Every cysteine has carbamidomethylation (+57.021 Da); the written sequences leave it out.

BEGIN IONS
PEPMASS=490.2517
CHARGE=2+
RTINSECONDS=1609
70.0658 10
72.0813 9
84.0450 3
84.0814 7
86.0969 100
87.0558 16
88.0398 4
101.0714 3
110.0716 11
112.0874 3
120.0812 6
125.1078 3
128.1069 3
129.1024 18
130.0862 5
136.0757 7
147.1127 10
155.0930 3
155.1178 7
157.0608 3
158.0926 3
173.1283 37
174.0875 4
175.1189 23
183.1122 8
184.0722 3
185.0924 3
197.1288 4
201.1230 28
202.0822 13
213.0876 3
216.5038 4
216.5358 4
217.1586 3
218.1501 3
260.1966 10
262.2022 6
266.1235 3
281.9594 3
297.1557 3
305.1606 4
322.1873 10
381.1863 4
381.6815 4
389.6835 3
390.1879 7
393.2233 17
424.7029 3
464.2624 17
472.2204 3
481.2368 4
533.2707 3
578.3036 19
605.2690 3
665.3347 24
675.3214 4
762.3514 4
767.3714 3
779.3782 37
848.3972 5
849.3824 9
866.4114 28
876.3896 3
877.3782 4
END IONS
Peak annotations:
mz,ion
86.10,immonium L/I
87.06,immonium N
112.09,immonium R-NH3
120.08,immonium F
158.09,y1-NH3
173.13,a2
174.09,int(SN-CO)
175.12,y1
183.11,b2-H2O
184.07,int(SN-H2O)
201.12,b2
202.08,int(SN)
297.16,b3-H2O
305.16,y2-NH3
322.19,y2
381.19,y7-H2O++
381.68,y7-NH3++
393.22,y3
424.70,y8-H2O++
464.26,y4
578.30,y5
665.33,y6
762.35,y7-NH3
779.38,y7
848.40,y8-H2O
849.38,y8-NH3
866.41,y8
First choice: LSNSNAAFR (0.99)
Molecular formula: C41H66N14O14; Calculated monoisotopic mass: 978.4883 Da; Precursor error: +0.6 ppm; Explained intensity: 70%; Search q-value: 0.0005; Species: Mus musculus; Precursor neutral mass: 978.489 Da; Residues whose order the peaks leave open: none

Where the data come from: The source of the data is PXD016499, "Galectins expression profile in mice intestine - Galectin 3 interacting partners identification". Taxonomy: Mus musculus. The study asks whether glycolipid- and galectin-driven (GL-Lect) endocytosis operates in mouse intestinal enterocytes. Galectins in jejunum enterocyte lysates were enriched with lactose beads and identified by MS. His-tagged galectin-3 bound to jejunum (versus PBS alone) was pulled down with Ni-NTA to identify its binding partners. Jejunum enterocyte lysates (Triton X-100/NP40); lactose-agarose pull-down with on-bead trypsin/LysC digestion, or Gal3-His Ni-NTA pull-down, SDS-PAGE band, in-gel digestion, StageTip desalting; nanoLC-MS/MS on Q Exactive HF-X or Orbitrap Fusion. Conditions of this sample: strain: C57BL/6; material: jejunum enterocytes. Protease used: trypsin. Precursor fragmentation: HCD.